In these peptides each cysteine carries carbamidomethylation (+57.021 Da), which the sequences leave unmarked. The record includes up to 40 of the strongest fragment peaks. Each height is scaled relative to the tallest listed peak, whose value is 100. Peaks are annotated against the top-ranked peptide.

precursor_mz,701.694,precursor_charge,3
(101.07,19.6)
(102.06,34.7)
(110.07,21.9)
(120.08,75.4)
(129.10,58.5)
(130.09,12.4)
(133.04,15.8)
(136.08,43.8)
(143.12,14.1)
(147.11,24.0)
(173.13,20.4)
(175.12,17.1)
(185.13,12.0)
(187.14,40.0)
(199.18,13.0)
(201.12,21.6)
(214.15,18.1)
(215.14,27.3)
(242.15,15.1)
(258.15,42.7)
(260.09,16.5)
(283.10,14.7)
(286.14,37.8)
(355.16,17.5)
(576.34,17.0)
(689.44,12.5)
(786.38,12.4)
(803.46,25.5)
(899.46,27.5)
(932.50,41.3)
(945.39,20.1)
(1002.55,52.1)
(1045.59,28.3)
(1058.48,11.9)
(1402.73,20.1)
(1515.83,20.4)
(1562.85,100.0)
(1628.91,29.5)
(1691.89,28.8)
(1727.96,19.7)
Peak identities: y_1+ = 147.11, y_5+ = 576.34, y_7+ = 803.46, y_8+ = 932.50, y_9+ = 1045.59, b_2+ = 215.14, b_8+ = 945.39, b_9+ = 1058.48, y_1-H2O+ = 129.10, y_1-NH3+ = 130.09, a_2+ = 187.14, internal-PQE = 355.16, Q immonium = 101.07, E immonium = 102.06, C(cam) immonium = 133.04
Best match: TLCSPQEELLENINTLTK
Confidence: 90%
Runners-up: none in contention
Modified residues: only the fixed ones; Formula: C89H151N23O33S; Intensity explained: 36%; Backbone bonds with an ion: 7 of 17; Protein match: SR-related CTD associated factor 11 (SCAF11, A0A8V0YU33); Position in protein: 560-577; Precursor neutral mass: 2102.060 Da; Order not shown by the fragments: T1-L2, C3-E8, N12-I13, N14-T17

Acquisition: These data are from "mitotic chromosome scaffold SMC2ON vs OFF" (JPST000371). The sample originates from Gallus gallus. Experimental condition: material: mitotic chromosome scaffold; silac mix: SMC2 on versus SMC2 off. The protein sample was treated with trypsin for digestion. Source instrument: LTQ Orbitrap Velos.